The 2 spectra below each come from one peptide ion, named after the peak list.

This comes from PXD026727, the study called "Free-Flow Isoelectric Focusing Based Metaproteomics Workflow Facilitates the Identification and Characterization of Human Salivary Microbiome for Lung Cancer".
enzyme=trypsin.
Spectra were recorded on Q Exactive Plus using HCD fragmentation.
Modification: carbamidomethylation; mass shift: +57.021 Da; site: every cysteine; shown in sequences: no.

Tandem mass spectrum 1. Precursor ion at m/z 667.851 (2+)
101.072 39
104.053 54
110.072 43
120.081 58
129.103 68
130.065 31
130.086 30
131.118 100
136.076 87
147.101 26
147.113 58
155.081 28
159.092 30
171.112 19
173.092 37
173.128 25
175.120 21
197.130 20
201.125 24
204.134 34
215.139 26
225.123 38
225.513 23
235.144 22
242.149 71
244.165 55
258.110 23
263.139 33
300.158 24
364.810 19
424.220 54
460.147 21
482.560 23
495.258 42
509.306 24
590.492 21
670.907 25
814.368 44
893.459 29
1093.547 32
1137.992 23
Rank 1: IQEAVDALAGYGK, high
PTMs: none
Calculated monoisotopic mass: 1333.6878 Da
Backbone bonds with an ion: 6 of 12
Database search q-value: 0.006
What each peak is:
Q immonium 101.07
y1-H2O 129.10
y1-NH3 130.09
Y immonium 136.08
y1 147.11
y2 204.13
b2-NH3 225.12
b2 242.15
int. EAV 300.16
y4 424.22
y5 495.26
y9 893.46
y11 1093.55

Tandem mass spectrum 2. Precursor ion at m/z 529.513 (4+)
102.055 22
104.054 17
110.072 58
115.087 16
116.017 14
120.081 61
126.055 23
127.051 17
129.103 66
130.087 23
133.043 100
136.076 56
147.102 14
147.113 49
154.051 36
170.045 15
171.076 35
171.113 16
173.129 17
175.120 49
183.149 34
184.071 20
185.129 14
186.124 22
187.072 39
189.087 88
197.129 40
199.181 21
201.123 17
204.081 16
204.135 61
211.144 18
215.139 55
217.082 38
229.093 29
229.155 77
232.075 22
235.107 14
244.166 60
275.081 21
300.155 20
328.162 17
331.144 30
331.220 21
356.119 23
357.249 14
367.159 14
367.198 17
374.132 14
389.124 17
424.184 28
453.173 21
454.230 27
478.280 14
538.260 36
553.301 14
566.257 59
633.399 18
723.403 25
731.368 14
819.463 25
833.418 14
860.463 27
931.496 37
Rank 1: GDSGGPLLCNNVAHGIVSYGK, fairly high
PTMs: only the fixed ones
Calculated monoisotopic mass: 2114.0215 Da
Backbone bonds with an ion: 9 of 20
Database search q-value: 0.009
What each peak is:
H immonium 110.07
y1-H2O 129.10
y1-NH3 130.09
C(cam) immonium 133.04
Y immonium 136.08
y1 147.11
y2-H2O 186.12
y2 204.14
int. NNV 328.16
b5-H2O 356.12
y3 367.20
b5 374.13
int. CNN 389.12
b6-H2O 453.17
y4 454.23
y5 553.30
b7-H2O 566.26
y7 723.40
y8 860.46
y9 931.50